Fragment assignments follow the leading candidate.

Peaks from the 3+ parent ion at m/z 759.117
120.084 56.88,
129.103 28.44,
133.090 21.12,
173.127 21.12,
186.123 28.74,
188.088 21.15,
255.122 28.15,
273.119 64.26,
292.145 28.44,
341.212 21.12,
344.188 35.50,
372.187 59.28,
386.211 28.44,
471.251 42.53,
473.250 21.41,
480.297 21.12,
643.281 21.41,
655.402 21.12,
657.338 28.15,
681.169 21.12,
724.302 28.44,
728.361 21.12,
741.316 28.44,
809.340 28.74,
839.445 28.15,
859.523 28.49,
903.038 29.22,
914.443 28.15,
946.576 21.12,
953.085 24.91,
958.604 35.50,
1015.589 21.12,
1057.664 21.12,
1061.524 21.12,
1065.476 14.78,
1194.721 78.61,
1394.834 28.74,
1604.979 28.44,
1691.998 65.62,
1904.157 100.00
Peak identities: 859.52 y9, 958.60 y10 +V, 1057.66 y11 +V, 1194.72 y12 +H, 1394.83 y14 +SI, 1604.98 y16 +PL, 1692.00 y17 +S, 903.04 y18(2+) +L, 1904.16 y19 +V, 273.12 b3 +ASN, 372.19 b4 +V, 471.25 b5 +V, 129.10 y1-18, 344.19 y4-18
Best candidate: ASNVVLSPLSIHVVLSLIAAGSK
Match probability: 90%
PTMs: none
Calculated monoisotopic mass: 2274.3311 Da
Explained intensity: 50%
Bonds covered: 10 of 22
Species: Cucumis melo
Residues whose order the peaks leave open: A1-N3, P8-L9, S10-I11, L15-K23

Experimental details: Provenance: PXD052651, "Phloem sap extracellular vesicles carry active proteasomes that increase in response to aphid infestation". Taxonomy: Cucumis melo var. momordica. Experimental condition: material: phloem sap extracellular vesicles. enzyme=trypsin. Data acquired on TripleTOF 5600.